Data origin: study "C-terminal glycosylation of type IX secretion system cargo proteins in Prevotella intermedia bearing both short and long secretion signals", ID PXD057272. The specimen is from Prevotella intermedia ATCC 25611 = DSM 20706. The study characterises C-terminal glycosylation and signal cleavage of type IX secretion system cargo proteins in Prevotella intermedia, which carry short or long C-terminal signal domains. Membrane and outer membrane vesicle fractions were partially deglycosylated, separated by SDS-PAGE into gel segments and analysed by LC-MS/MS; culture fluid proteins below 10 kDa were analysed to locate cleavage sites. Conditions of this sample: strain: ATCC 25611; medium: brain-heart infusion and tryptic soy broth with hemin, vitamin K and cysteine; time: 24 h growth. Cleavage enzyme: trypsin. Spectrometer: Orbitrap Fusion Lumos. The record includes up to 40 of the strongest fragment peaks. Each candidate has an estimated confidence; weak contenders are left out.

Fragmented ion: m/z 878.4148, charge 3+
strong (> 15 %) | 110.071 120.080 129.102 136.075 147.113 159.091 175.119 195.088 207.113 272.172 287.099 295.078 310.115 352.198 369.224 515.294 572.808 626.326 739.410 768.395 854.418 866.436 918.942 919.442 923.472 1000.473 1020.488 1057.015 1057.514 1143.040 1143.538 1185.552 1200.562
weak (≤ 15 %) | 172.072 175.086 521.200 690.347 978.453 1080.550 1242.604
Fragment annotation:
m/z 120.080: imm. F
m/z 136.075: imm. Y
m/z 172.072: internal-NG
m/z 175.119: y1+
m/z 207.113: a2+
m/z 287.099: internal-NGD
m/z 515.294: y9++
m/z 521.200: b5+
m/z 572.808: y10++
m/z 768.395: y13++
m/z 854.418: y15++
m/z 918.942: y16++
m/z 919.442: y16++ iso1
m/z 1000.473: y17++
m/z 1057.015: y18++
m/z 1057.514: y18++ iso1
m/z 1143.040: y20++
m/z 1143.538: y20++ iso1
m/z 1242.604: y11-NH3+
Best candidate: FSNGDIYEGDYLDDERTGQGILR [90%]
Modifications: none
Precursor error: +7.0 ppm
Bond coverage: 9 of 22
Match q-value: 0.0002
Measured neutral mass: 2632.223 Da